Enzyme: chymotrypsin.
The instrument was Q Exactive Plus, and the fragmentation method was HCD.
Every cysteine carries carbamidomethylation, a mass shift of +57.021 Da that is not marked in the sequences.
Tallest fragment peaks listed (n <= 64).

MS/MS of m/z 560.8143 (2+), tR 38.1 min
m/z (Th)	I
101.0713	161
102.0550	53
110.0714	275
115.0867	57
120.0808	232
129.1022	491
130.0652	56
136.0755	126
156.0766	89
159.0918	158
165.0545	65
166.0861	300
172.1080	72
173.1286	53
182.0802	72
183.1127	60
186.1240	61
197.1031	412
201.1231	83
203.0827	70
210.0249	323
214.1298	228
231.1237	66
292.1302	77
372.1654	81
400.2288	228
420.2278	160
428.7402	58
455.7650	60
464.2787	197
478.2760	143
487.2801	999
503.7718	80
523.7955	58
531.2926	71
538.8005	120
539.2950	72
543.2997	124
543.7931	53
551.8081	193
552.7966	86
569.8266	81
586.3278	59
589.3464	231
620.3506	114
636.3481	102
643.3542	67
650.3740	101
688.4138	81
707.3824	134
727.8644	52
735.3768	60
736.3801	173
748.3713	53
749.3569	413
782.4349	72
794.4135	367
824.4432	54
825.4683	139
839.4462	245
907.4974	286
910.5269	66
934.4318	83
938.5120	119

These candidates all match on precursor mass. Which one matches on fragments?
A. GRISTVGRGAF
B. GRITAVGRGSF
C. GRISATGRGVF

C
Compare the matched b and y ions: 6 for A, 5 for B and 11 for C.

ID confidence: confident, 99%
Peaks accounted for:
  120.0808 imm(F)
  166.0861 y1
  197.1031 b2-NH3
  214.1298 b2
  400.2288 b8 2+
  420.2278 b9-NH3 2+
  428.7402 b9 2+
  478.2760 y4
  551.8081 p-H2O 2+
  586.3278 b6
  636.3481 y6
  643.3542 b7
  707.3824 y7
  794.4135 y8
  839.4462 b9-NH3
  907.4974 y9
  938.5120 b10-NH3